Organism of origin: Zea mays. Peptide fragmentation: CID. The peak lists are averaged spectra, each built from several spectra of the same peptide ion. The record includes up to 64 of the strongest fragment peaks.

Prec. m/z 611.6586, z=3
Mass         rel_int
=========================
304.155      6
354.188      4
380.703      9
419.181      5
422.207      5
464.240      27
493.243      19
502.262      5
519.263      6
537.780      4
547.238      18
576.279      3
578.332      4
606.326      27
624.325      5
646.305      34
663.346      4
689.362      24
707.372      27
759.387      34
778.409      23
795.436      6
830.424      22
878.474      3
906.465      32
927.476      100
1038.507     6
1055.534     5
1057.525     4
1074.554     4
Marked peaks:
m/z 304.155: y2
m/z 354.188: b7^2
m/z 380.703: b8-18^2
m/z 419.181: y3
m/z 422.207: b4
m/z 464.240: y8^2
m/z 493.243: b5
m/z 502.262: b10^2
m/z 519.263: y9-18^2
m/z 537.780: b11^2
m/z 547.238: y4
m/z 578.332: a6
m/z 606.326: b6
m/z 624.325: int(PALVQD)
m/z 646.305: y5
m/z 689.362: b7-18
m/z 707.372: b7
m/z 759.387: y6
m/z 778.409: b8
m/z 830.424: y7
m/z 878.474: a9
m/z 906.465: b9
m/z 927.476: y8
m/z 1038.507: y9-17
m/z 1055.534: y9
m/z 1057.525: b11-17
m/z 1074.554: b11
Peptide call: VHNAALTAQPALVQDER
Assignment confidence: near certain
Modifications: none; Formula: C78H129N25O26; Intensity explained: 97%; Bonds covered: 12 of 16; Stretches of unproven order: V1-A4, E16-R17